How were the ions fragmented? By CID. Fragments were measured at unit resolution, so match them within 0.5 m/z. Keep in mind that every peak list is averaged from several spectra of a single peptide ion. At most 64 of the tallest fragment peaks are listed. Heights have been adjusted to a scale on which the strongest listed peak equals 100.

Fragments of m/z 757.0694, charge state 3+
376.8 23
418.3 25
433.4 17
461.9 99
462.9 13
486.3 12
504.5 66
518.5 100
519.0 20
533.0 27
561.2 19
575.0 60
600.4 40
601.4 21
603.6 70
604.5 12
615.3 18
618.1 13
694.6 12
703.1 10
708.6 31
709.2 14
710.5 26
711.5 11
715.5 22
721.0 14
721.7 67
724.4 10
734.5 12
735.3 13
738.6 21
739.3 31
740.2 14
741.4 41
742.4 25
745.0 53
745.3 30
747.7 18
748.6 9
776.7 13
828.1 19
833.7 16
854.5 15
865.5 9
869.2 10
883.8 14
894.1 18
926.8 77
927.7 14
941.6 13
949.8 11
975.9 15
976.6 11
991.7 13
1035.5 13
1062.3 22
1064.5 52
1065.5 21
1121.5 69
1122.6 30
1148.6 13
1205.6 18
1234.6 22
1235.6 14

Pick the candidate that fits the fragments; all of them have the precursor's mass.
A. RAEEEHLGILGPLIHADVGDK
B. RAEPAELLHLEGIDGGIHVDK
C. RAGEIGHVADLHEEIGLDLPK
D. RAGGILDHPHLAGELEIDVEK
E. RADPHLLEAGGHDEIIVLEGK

A, which is RAEEEHLGILGPLIHADVGDK. The number of matched b and y ions is 30 for A, 2 for B, 2 for C, 3 for D and 1 for E.

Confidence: 99%
Marked peaks:
m/z 376.8: b6++
m/z 418.3: y4
m/z 433.4: b7++
m/z 461.9: b8++
m/z 486.3: b4
m/z 518.5: b9++
m/z 533.0: y10++ or y5
m/z 561.2: y11++
m/z 575.0: b10++
m/z 603.6: b11++
m/z 615.3: b5
m/z 618.1: y12++ or b17+++
m/z 703.1: y14++
m/z 708.6: b13++ or b20+++
m/z 735.3: b6-NH3
m/z 741.4: y7
m/z 742.4: y7 13C
m/z 828.1: y16++
m/z 833.7: b15++
m/z 854.5: y8
m/z 865.5: b7
m/z 869.2: b16++
m/z 926.8: b17++
m/z 975.9: b18++
m/z 1035.5: b9
m/z 1062.3: b20++
m/z 1064.5: y10
m/z 1065.5: y10 13C
m/z 1121.5: y11
m/z 1122.6: y11 13C
m/z 1148.6: b10
m/z 1205.6: b11
m/z 1234.6: y12
m/z 1235.6: y12 13C